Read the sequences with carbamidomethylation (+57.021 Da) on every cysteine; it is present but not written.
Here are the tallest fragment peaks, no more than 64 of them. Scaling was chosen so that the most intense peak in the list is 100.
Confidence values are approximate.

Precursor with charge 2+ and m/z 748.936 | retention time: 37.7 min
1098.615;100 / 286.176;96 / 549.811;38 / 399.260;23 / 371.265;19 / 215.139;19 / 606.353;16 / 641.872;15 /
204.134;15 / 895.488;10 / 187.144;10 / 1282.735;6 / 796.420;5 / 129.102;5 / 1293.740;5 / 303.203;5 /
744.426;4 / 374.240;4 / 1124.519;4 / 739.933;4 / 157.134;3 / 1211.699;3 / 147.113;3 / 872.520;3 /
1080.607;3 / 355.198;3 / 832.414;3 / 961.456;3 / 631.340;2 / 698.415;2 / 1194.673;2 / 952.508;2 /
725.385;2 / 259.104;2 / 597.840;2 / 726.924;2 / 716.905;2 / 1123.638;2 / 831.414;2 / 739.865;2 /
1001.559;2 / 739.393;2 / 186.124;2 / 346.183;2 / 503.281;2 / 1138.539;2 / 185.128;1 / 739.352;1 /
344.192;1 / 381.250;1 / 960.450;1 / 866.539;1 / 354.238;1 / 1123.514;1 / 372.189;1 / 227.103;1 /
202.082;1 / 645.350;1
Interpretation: TLAIPEKLQEAVGK, confident, 99%
Molecular formula: C67H117N17O21
Intensity explained: 89%
Measured neutral mass: 1495.857 Da
Stretches of unproven order: none
Annotated peaks: 1098.615 [y10], 286.176 [b3], 549.811 [y10++], 399.260 [b4], 371.265 [a4], 215.139 [b2], 606.353 [y11++], 641.872 [y12++], 204.134 [y2], 187.144 [a2], 1282.735 [y12], 129.102 [y1-H2O], 1293.740 [b12], 303.203 [y3], 744.426 [y7], 374.240 [y4], 739.933 [prec-H2O++], 157.134 [internal LA-CO], 1211.699 [y11], 147.113 [y1], 872.520 [y8], 1080.607 [y10-H2O], 355.198 [internal PEK], 631.340 [y6], 698.415 [y13++], 1194.673 [b11], 725.385 [internal PEKLQE], 597.840 [b11++], 1123.638 [b10], 1001.559 [y9], 186.124 [y2-H2O], 503.281 [y5], 185.128 [internal LA], 381.250 [b4-H2O], 866.539 [b8], 227.103 [internal PE]

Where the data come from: Sample details: run type: standard. Tandem mass spectra were obtained by HCD. These are synthetic peptides, not a digest.